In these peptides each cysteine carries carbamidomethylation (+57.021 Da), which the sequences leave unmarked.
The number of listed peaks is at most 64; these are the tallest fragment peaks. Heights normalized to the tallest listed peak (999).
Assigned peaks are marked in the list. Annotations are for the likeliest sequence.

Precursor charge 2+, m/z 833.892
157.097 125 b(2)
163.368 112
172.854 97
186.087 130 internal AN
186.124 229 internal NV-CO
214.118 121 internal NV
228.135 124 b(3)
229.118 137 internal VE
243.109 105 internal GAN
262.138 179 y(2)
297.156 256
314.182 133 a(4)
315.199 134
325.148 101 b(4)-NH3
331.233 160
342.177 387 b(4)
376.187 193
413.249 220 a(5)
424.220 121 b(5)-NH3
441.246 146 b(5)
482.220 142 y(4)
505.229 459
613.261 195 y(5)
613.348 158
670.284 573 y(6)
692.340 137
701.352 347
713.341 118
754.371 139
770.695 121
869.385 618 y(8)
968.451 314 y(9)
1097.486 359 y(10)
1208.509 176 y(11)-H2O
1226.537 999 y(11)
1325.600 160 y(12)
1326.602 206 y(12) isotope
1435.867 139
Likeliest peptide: VGANVEEVAQGMGYDK
Conf.: near certain
Bond coverage: 11 of 15 | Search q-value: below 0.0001

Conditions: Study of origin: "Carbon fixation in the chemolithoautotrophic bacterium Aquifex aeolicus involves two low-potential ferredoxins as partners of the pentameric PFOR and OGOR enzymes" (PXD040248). The material is from Aquifex aeolicus. Conditions of this sample: strain: VF5; material: cells; medium: SME mineral medium with thiosulfate under H2/CO2; time: late exponential phase; extract: total protein extract (5% SDS), S-Trap digestion. Enzymatic digestion was performed using trypsin. Instrument = Q Exactive; fragmentation = HCD.